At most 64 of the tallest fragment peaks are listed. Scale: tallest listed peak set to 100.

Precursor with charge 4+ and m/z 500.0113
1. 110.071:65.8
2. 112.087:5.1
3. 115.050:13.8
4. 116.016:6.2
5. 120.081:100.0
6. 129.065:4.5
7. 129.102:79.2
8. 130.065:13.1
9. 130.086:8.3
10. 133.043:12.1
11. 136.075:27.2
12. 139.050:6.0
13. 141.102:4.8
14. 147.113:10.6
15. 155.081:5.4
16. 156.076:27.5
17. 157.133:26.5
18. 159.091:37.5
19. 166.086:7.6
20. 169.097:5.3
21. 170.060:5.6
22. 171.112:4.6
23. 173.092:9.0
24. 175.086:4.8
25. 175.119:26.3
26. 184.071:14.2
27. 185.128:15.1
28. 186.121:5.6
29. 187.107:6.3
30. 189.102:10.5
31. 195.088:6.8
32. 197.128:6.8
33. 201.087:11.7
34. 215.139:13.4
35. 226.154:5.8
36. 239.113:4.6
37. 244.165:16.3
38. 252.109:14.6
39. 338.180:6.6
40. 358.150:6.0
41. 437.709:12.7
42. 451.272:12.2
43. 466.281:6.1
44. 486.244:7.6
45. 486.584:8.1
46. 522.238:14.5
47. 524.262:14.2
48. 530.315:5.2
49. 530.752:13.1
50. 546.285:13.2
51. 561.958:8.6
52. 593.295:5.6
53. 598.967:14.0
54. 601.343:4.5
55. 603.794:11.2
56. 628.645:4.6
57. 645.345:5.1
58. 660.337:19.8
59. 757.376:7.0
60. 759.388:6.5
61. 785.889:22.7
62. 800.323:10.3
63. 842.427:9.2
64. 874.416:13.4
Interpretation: LAELGGHLDQQVEEFRR (confidence 0.99)
Chemical formula: C86H137N27O28
Calculated mass: 1996.0126 Da
Precursor error: +1.7 ppm
Explained intensity: 41%
Cleavages seen: 10 of 16
Order taken from the database: Q10-R16
Identified fragments: y1 at 175.119 | y8++ at 546.285 | y9++ at 603.794 | y10++ at 660.337 | y11+++ at 486.244 | y12++ at 757.376 | y13++ at 785.889 | y13+++ at 524.262 | y14++ at 842.427 | y14+++ at 561.958 | y16+++ at 628.645 | b2 at 185.128 | a2 at 157.133 | int. GGH at 252.109 | H immonium at 110.071 | R-NH3 immonium at 112.087 | F immonium at 120.081

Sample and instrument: This sample is of Homo sapiens origin. Experimental condition: material: urine; clinical group: healthy; extract: protein fraction (ultrafiltration retentate, digested); fraction: fraction 7-9; method: LC-MS/MS, Q Exactive. The technique used to fragment the peptides was HCD.